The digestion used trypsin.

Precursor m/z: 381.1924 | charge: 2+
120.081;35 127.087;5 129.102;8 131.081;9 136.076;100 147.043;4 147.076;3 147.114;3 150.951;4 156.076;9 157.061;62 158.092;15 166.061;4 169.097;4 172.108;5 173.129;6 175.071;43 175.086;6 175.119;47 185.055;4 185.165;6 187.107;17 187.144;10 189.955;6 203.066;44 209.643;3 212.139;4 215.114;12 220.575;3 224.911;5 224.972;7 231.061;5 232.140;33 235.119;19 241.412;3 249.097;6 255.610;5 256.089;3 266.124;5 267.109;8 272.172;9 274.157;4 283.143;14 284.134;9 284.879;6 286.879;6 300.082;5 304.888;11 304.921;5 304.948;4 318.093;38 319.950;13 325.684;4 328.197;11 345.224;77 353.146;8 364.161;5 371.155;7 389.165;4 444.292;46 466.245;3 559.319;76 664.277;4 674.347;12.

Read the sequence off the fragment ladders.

At charge 2+, a precursor m/z of 381.1924 gives a neutral mass of 760.370 Da.

y ladder (C-terminus first), start = water + proton (19.018):
y1 175.119: +156.101 = R
y2 232.140: +57.021 = G
y3 345.224: +113.084 = L/I
y4 444.292: +99.068 = V
y5 559.319: +115.027 = D
y6 674.347: +115.028 = D
Final y -> MH+: 87.03 = S

b series, N-terminal residue first, counted from a proton (1.007):
b2 203.066: +202.059 = a gap that may be A + M, or C + V, or D + S (this step gives no order)
b3 318.093: +115.027 = D

Record: peptide SDDVIGR, matched; mass 760.372 Da, calculated. The masses do not tell L from I, so that choice is not read from the ladders.

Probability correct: 0.99
Interpreted peaks: 175.119 -> y(1); 232.140 -> y(2); 345.224 -> y(3); 444.292 -> y(4); 559.319 -> y(5); 674.347 -> y(6); 203.066 -> b(2); 318.093 -> b(3); 158.092 -> y(1)-NH3; 215.114 -> y(2)-NH3; 328.197 -> y(3)-NH3; 185.055 -> b(2)-H2O; 300.082 -> b(3)-H2O; 175.071 -> a(2); 231.061 -> internal DD